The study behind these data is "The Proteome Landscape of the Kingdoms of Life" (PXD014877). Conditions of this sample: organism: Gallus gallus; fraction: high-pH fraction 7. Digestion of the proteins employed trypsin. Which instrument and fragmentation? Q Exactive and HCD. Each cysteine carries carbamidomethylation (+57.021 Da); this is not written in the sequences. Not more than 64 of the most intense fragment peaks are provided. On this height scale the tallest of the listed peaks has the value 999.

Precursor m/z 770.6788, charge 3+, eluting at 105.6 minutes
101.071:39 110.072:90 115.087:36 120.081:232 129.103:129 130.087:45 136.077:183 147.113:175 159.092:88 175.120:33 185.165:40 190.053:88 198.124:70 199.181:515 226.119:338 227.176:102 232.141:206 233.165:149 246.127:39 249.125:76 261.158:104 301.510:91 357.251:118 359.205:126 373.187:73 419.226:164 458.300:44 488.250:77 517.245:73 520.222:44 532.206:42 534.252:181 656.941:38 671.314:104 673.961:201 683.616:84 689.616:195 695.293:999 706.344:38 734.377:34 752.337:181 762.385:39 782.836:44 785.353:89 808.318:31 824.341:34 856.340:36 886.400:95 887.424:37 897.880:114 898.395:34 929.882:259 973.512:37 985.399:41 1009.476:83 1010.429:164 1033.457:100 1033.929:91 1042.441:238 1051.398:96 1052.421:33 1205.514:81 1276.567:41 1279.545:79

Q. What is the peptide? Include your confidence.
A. IIPQFM(+15.99)CQAGDFTNHN(+0.98)GTGGK, probability 0.99

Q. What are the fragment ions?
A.
ion	m/z
y1+	147.113
y3+	261.158
y5+	419.226
y6+	534.252
y7+	671.314
y8+	785.353
y9+	886.400
y10+	1033.457
y10++	517.245
y12+	1205.514
y13+	1276.567
y15++	782.836
y16++	856.340
y17++	929.882
y19++	1042.441
y19+++	695.293
b2+	227.176
y1-H2O+	129.103
y1-NH3+	130.087
y16-CH4SO++	824.341
y17-CH4SO++	897.880
y18-NH3++	985.399
y19-NH3++	1033.929
a2+	199.181
int(PQF)	373.187
int(PQFM(+15.99))	520.222
int(PQFM(+15.99)CQ)	808.318
imm Q	101.071
imm H	110.072
imm F	120.081